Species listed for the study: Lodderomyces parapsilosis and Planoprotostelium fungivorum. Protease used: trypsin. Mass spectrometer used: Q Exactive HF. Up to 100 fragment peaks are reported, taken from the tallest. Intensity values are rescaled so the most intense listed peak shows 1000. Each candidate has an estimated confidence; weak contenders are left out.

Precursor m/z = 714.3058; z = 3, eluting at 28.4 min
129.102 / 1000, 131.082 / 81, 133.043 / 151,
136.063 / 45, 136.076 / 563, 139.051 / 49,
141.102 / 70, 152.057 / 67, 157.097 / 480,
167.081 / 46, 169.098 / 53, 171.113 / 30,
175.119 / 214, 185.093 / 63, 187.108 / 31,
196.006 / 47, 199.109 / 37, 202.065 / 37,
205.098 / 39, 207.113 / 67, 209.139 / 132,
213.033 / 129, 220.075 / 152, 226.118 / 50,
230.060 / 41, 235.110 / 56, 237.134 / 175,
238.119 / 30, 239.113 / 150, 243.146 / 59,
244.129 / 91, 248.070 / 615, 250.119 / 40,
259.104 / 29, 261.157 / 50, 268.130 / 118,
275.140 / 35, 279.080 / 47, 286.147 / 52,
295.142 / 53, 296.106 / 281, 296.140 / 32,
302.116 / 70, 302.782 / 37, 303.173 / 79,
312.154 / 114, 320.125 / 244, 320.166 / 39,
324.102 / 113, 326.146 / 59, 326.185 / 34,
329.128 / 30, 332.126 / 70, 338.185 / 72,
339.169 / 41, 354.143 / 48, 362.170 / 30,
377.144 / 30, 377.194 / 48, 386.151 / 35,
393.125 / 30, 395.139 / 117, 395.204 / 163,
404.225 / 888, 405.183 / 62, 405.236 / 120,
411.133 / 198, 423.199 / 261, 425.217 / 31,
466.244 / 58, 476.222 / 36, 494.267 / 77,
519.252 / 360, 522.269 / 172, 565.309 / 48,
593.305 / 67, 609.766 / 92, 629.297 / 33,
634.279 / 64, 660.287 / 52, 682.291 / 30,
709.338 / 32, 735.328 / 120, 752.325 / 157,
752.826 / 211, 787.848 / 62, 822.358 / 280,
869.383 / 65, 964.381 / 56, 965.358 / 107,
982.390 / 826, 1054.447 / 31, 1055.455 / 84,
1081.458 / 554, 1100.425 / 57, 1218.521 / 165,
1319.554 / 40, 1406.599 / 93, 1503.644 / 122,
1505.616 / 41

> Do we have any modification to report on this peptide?
Yes. On the peptide: carbamidomethylation on C4 and carbamidomethylation on C12.

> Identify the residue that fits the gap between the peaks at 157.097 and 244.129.
The gap comes to 87.032. The residue that fits is serine (S), residue mass 87.032.

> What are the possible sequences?
GVSC(cam)YAPSTHVC(cam)STDDTGAR [99%]

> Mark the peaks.
a2+ = 129.10, C(cam) immonium = 133.04, Y immonium = 136.08, int AP-CO = 141.10, b2+ = 157.10, int PS-H2O = 167.08, int AP = 169.10, y1+ = 175.12, int PS = 185.09, int VS = 187.11, int YA-CO = 207.11, int HV-CO = 209.14, int SC(cam)-CO = 220.08, b3-H2O+ = 226.12, int SC(cam)-H2O = 230.06, int YA = 235.11, int HV = 237.13, int TH = 239.11, b3+ = 244.13, int SC(cam) = 248.07, y3-NH3+ = 286.15, int C(cam)Y-CO = 296.11, y3+ = 303.17, int C(cam)Y = 324.10, int STH = 326.15, int THV = 338.19, b4-H2O+ = 386.15, int SC(cam)Y-H2O = 393.13, int C(cam)YA = 395.14, y4+ = 404.23, int SC(cam)Y = 411.13, int PSTH = 423.20, int STHV = 425.22, y5+ = 519.25, int PSTHV = 522.27, y11++ = 609.77, y6+ = 634.28, b12++ = 660.29, y7+ = 735.33, y14++ = 752.33, y14++ isotope = 752.83, y15++ = 787.85, y16++ = 869.38, y9-H2O+ = 964.38, y9-NH3+ = 965.36, y9+ = 982.39, y10+ = 1081.46, y11+ = 1218.52, b12+ = 1319.55, b13+ = 1406.60, y14+ = 1503.64

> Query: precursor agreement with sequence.
Error +0.3 ppm vs. calculated m/z 714.3056.

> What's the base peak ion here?
The ion a2+ accounts for m/z 129.102: the first 2 residues (GV), charge 1+, minus CO.